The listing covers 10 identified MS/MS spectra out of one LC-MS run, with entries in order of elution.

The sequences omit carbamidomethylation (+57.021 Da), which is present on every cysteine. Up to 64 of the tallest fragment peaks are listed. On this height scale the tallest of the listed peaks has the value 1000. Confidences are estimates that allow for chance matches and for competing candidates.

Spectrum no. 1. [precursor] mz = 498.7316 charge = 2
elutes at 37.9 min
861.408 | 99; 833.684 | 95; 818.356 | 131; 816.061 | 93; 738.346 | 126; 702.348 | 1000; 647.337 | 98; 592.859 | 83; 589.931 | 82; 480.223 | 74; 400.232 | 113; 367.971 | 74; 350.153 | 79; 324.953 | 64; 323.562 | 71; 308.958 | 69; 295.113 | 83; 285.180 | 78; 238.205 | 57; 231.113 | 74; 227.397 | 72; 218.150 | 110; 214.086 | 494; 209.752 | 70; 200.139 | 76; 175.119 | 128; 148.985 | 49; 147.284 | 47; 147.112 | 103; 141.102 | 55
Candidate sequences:
1) FM[+15.9949]SNTGAPR | 90%
Modified residues: oxidation on M2
Precursor mass error: -0.8 ppm
Protein's organism: Bdellovibrio bacteriovorus
Ions assigned: y1 at 175.119, b2-CH4SO at 231.113, b2 at 295.113, y4 at 400.232, y7 at 702.348

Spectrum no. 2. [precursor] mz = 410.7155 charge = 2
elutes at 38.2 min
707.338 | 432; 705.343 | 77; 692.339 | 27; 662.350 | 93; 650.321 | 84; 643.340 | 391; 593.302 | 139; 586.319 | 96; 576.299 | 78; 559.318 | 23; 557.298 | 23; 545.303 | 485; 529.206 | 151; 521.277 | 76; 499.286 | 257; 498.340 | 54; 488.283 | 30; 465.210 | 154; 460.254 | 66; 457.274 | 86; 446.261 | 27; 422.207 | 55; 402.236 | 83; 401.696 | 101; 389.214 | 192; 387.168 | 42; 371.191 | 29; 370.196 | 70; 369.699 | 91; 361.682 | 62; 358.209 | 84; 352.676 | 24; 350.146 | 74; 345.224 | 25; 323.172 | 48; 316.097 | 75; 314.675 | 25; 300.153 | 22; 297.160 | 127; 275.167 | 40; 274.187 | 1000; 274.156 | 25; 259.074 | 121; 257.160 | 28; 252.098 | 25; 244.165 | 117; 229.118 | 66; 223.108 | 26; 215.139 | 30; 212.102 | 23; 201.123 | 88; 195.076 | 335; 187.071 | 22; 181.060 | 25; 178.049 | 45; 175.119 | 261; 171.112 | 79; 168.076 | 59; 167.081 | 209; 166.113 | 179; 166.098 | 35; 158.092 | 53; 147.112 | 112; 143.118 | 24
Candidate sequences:
1) LGEVM[+15.9949]GAK | 90%
Modified residues: oxidation on M5
Precursor mass error: +0.5 ppm
Protein's organism: Bdellovibrio bacteriovorus
Ions assigned: a2 at 143.118, y1 at 147.112, b2 at 171.112, y2-NH3 at 201.123, y3-H2O at 257.160, y3 at 275.167, b3 at 300.153, y4-CH4SO at 358.209, y4 at 422.207, y5-CH4SO at 457.274, y5 at 521.277, y6-CH4SO at 586.319, y7-CH4SO at 643.340, y6 at 650.321, y7 at 707.338

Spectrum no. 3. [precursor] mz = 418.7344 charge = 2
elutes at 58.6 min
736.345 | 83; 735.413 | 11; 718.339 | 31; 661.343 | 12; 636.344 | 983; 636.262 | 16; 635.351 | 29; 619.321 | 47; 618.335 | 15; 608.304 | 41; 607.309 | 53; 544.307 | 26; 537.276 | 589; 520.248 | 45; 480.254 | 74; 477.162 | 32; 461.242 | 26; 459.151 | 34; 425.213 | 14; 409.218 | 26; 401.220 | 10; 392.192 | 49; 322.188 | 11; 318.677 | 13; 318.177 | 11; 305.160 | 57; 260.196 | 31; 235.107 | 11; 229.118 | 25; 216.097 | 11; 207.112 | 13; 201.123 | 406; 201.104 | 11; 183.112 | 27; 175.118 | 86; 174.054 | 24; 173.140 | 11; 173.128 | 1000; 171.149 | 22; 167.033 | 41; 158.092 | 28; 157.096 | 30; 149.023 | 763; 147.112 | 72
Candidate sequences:
1) TVVGASFR | 99%
Modified residues: none
Precursor mass error: -1.1 ppm
Protein's organism: Bdellovibrio bacteriovorus
Ions assigned: int(VG) at 157.096, y1-NH3 at 158.092, a2 at 173.128, y1 at 175.118, b2-H2O at 183.112, b2 at 201.123, int(SF-CO) at 207.112, int(GAS) at 216.097, int(SF) at 235.107, y2-NH3 at 305.160, y6(2+) at 318.677, y2 at 322.188, y3-NH3 at 392.192, y3 at 409.218, y4 at 480.254, y5-NH3 at 520.248, y5 at 537.276, y6-H2O at 618.335, y6-NH3 at 619.321, y6 at 636.344, y7 at 735.413

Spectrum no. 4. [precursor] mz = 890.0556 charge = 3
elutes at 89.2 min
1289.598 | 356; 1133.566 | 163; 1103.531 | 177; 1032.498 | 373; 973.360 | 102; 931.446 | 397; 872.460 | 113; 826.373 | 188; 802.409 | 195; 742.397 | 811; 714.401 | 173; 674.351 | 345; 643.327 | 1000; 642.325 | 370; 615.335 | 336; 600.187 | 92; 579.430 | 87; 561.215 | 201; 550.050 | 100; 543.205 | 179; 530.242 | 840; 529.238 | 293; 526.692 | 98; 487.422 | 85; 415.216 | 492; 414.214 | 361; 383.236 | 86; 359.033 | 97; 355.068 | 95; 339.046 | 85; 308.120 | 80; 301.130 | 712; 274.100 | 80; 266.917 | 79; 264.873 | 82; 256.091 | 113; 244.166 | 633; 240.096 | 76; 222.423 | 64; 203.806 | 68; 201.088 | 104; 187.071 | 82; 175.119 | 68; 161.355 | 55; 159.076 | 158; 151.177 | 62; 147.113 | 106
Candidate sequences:
1) SADSAEISSEMAAEGEATEQSQSQPK | 90%
Modified residues: none
Precursor mass error: -0.1 ppm
Protein's organism: Bdellovibrio bacteriovorus
Ions assigned: y1 at 147.113, b2 at 159.076, y2 at 244.166, b3-H2O at 256.091, b3 at 274.100, b6-H2O at 543.205, b6 at 561.215, y6 at 674.351, y7 at 802.409, y8 at 931.446, y9 at 1032.498, y10 at 1103.531, y12 at 1289.598

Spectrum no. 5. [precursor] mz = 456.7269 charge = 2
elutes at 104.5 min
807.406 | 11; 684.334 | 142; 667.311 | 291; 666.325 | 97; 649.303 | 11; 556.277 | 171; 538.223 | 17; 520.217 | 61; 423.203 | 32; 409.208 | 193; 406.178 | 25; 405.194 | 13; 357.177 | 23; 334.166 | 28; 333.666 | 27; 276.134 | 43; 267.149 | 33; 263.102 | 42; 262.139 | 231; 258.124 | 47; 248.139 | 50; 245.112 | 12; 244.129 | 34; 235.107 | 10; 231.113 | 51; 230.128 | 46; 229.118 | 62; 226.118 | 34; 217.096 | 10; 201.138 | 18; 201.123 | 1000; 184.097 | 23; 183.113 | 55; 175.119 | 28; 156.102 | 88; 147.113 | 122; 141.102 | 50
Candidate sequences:
1) DIQFFDK | 99%
Modified residues: none
Precursor mass error: +0.4 ppm
Protein's organism: Bdellovibrio bacteriovorus
Ions assigned: y1 at 147.113, a2 at 201.123, b2 at 229.118, int(FD-CO) at 235.107, y2-H2O at 244.129, y2-NH3 at 245.112, int(QF-CO) at 248.139, y2 at 262.139, int(FD) at 263.102, int(QF) at 276.134, y5-H2O(2+) at 333.666, b3 at 357.177, y3 at 409.208, int(QFF) at 423.203, y4 at 556.277, y5-H2O at 666.325, y5-NH3 at 667.311, y5 at 684.334

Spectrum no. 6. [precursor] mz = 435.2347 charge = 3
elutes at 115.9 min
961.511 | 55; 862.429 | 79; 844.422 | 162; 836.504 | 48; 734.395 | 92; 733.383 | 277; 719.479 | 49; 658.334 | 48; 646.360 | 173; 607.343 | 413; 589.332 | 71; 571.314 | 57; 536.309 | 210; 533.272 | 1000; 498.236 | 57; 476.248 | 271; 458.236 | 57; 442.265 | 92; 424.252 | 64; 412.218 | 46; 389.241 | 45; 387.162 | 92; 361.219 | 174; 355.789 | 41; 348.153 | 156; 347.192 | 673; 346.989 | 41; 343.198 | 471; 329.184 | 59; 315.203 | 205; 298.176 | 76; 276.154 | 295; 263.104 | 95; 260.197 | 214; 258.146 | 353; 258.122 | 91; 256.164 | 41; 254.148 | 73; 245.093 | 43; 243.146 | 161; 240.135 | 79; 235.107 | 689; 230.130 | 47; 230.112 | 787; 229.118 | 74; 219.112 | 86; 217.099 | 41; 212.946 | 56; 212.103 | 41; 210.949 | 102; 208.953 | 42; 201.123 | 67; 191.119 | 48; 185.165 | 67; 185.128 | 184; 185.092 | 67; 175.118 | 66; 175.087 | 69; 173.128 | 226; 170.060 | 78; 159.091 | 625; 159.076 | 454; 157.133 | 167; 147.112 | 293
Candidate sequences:
1) SAALVESLWAEK | 99%
Modified residues: none
Precursor mass error: +0.2 ppm
Protein's organism: Bdellovibrio bacteriovorus
Ions assigned: y1 at 147.112, int(AL-CO) at 157.133, b2 at 159.076, Imm-W at 159.091, int(SL-CO) at 173.128, int(AL) at 185.128, int(SL) at 201.123, b3-H2O at 212.103, int(VE) at 229.118, b3 at 230.112, int(WA-CO) at 230.130, int(AAL) at 256.164, int(WA) at 258.122, y2-H2O at 258.146, y2 at 276.154, a4 at 315.203, y3-H2O at 329.184, b4 at 343.198, y3 at 347.192, b5-H2O at 424.252, b5 at 442.265, int(SLWA) at 458.236, y4 at 533.272, b6 at 571.314, y5 at 646.360, b7 at 658.334, y6 at 733.383, y7-H2O at 844.422, y7 at 862.429, y8 at 961.511

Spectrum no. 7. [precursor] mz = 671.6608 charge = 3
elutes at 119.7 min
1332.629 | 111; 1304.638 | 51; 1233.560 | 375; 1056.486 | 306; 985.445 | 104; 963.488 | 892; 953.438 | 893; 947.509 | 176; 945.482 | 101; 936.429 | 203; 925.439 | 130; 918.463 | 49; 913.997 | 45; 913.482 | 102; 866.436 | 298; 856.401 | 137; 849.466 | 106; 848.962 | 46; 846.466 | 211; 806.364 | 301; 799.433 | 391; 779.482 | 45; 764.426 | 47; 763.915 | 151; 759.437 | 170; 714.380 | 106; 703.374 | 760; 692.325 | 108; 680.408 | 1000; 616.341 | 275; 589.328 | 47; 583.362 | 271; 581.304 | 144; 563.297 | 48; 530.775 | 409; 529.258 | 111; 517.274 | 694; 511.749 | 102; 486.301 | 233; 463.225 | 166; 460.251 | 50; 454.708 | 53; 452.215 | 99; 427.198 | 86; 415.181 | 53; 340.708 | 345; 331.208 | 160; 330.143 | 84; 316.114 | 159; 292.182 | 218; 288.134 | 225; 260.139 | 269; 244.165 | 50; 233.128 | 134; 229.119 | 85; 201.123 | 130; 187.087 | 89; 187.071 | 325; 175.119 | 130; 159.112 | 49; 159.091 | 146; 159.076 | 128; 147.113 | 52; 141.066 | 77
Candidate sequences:
1) FMLHYNFPPYSVGEVGR | 99%
Modified residues: none
Precursor mass error: -0.4 ppm
Protein's organism: Bdellovibrio bacteriovorus
Ions assigned: y1 at 175.119, y3 at 331.208, y4 at 460.251, y5 at 517.274, b4 at 529.258, y10(2+) at 530.775, y6 at 616.341, b5 at 692.325, y7 at 703.374, b6 at 806.364, y8 at 866.436, a7 at 925.439, y9-H2O at 945.482, b7 at 953.438, y9 at 963.488
Probable second peptide in the scan: HGITATWADLTSGLNSGAIK/3 at m/z 671.69, with y1 at 147.113, b6 at 581.304, y6 at 589.328, y8 at 759.437, y9 at 846.466, y10 at 947.509

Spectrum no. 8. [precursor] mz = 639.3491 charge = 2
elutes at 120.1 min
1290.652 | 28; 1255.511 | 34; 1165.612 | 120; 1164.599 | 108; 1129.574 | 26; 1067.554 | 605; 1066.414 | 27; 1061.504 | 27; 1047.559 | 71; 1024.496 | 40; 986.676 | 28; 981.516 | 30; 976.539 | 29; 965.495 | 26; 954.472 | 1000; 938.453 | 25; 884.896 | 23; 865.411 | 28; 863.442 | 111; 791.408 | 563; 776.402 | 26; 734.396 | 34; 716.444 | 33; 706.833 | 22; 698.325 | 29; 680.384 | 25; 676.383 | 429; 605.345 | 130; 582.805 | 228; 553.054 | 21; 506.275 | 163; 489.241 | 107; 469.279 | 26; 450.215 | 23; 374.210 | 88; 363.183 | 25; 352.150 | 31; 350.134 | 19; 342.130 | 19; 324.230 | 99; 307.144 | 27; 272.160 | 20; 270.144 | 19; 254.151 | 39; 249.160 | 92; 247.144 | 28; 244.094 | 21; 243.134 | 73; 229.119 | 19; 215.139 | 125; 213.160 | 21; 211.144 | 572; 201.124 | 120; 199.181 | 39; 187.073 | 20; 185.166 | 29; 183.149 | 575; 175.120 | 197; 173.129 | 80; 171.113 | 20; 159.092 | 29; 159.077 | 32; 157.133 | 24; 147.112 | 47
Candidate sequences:
1) LPLYDAVTMVR | 99%
Modified residues: none
Precursor mass error: -1.0 ppm
Protein's organism: Bdellovibrio bacteriovorus
Ions assigned: int(DA-CO) at 159.077, int(AV) at 171.113, int(VT-CO) at 173.129, y1 at 175.120, a2 at 183.149, int(DA) at 187.073, int(VT) at 201.124, b2 at 211.144, int(AVT-H2O) at 254.151, int(AVT) at 272.160, b3 at 324.230, int(YDA) at 350.134, int(PLY) at 374.210, b4-H2O at 469.279, y4 at 506.275, y10(2+) at 582.805, y5 at 605.345, y6 at 676.383, y7 at 791.408, y8 at 954.472, y9 at 1067.554, y10 at 1164.599, y10 M+1 at 1165.612

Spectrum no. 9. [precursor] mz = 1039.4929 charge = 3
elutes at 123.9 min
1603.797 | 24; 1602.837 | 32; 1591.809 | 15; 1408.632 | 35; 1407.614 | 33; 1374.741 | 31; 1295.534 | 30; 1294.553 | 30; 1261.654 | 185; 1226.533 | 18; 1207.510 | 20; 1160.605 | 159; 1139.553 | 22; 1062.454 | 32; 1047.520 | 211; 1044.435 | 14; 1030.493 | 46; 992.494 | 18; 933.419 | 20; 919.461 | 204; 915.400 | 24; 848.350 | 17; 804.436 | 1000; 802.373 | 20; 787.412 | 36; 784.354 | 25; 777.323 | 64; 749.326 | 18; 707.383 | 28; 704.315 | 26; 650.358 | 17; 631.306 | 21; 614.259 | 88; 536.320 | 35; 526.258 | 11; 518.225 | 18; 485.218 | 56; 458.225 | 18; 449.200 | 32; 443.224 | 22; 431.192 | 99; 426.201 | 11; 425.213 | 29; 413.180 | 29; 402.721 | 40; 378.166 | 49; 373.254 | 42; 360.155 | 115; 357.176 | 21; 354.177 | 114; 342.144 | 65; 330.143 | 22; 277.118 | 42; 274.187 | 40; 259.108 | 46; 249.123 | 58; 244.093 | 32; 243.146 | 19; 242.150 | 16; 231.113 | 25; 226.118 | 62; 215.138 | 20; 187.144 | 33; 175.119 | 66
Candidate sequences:
1) EFTAPQQMEYSTTGGNLTLQDPGNYVVR | 99%
Modified residues: none
Precursor mass error: +0.4 ppm
Protein's organism: Bdellovibrio bacteriovorus
Ions assigned: y1 at 175.119, int(LT-CO) at 187.144, int(LT) at 215.138, int(PQ) at 226.118, int(LQ) at 242.150, int(QD) at 244.093, a2 at 249.123, b2-H2O at 259.108, y2 at 274.187, b2 at 277.118, int(TGGN) at 330.143, int(PQQ) at 354.177, int(LQD) at 357.176, b3-H2O at 360.155, y3 at 373.254, b3 at 378.166, y7(2+) at 402.721, int(APQQ) at 425.213, b4-H2O at 431.192, b4 at 449.200, int(TLQD) at 458.225, int(PQQM) at 485.218, y4 at 536.320, int(PQQME) at 614.259, y5 at 650.358, y6 at 707.383, int(PQQMEY) at 777.323, y7-NH3 at 787.412, b7 at 802.373, y7 at 804.436, b8-H2O at 915.400, y8 at 919.461, b8 at 933.419, y9-NH3 at 1030.493, b9-H2O at 1044.435, y9 at 1047.520, b9 at 1062.454, y10 at 1160.605, b10-H2O at 1207.510, y11 at 1261.654, b11-NH3 at 1295.534, y12 at 1374.741, y15 at 1602.837

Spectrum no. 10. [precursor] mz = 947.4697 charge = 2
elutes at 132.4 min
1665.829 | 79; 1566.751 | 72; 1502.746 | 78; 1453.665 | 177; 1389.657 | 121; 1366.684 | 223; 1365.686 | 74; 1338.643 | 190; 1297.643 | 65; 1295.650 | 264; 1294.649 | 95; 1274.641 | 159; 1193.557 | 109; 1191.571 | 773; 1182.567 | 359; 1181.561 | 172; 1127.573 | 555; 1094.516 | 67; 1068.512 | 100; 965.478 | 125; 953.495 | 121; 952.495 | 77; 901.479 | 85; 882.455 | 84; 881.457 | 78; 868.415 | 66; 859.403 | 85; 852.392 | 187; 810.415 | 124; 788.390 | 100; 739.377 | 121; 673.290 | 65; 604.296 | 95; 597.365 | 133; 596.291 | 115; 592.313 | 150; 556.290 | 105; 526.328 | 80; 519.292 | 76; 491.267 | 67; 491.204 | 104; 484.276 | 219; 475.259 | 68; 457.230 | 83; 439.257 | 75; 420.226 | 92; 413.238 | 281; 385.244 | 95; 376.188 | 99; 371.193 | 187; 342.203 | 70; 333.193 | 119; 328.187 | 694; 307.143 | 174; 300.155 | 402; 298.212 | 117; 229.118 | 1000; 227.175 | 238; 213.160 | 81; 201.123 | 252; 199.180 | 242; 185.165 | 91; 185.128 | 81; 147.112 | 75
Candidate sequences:
1) VEVLDFPELGM[+15.9949]ESVWK | 99%
Modified residues: oxidation on M11
Precursor mass error: +1.0 ppm
Ions assigned: y1 at 147.112, a2 at 201.123, b2 at 229.118, int(ELG) at 300.155, b3 at 328.187, y2 at 333.193, int(EVL) at 342.203, int(LDF) at 376.188, int(EVLD) at 457.230, int(VLDF) at 475.259, y4 at 519.292, y10(2+) at 596.291, int(PELGM[+15.9949]E) at 673.290, y7-CH4SO at 788.390, y7 at 852.392, y8-CH4SO at 901.479, y8 at 965.478, y9 at 1094.516, y10-CH4SO at 1127.573, y10 at 1191.571, y11-CH4SO at 1274.641, y11 at 1338.643, y12 at 1453.665, y13-CH4SO at 1502.746, y13 at 1566.751, y14 at 1665.829
Probable second peptide in the scan: ILADLAINDAAAFTALCK/2 at m/z 946.00, with b2 at 227.175, b3 at 298.212, y2 at 307.143, b4 at 413.238, y3 at 420.226, y4 at 491.267, y5 at 592.313, b6 at 597.365, y6 at 739.377, y7 at 810.415, y8 at 881.457, y9 at 952.495, y11 at 1181.561, y12 at 1294.649, y13 at 1365.686

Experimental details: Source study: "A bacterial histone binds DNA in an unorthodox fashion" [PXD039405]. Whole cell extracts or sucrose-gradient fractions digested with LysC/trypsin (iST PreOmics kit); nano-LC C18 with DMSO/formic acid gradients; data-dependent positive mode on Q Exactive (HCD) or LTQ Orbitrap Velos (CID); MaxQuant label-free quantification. Recorded for this sample: organism: Bdellovibrio bacteriovorus; material: cells; extract: whole cell extract; method: Q Exactive, HCD, 120 min gradient. Peptides were produced with trypsin as the protease. Fragmentation | HCD.